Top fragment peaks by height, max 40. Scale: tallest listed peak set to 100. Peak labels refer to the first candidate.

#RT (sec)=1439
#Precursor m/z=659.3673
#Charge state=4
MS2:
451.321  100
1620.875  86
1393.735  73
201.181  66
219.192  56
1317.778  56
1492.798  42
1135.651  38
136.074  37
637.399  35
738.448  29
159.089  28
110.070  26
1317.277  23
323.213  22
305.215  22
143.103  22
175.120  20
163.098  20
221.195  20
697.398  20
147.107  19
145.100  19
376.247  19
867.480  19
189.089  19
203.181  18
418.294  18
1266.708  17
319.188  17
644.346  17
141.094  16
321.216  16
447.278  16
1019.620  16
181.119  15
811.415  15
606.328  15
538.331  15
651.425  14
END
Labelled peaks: 451.32: y1 | 1620.88: b9 | 1393.74: b7 | 1492.80: b8 | 1135.65: b5 | 136.07: immonium Y | 637.40: y2 | 738.45: y3 | 159.09: immonium W | 305.22: intact tag | 867.48: b10(2+)
Call: (+304.21)-GK(+304.21)EPDEEVQIYTWK(+304.21) (0.99)
Modified residues: an iTRAQ 8-plex tag on the N-terminus, an iTRAQ 8-plex tag on K2 and an iTRAQ 8-plex tag on K14; Elemental formula: C99[13C]21H188N27[15N]3O35; Precursor error: -2.6 ppm; Explained intensity: 44%; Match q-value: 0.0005; Taxon: Arachis hypogaea; Precursor neutral mass: 2633.440 Da

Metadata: Sample source (organism): Arachis hypogaea. Experimental condition: run type: fraction series; material: shell; extract: high-pH reversed-phase peptide fraction; itraq channels: mixed treatment conditions. The sample was digested using trypsin. Instrument | TripleTOF 5600.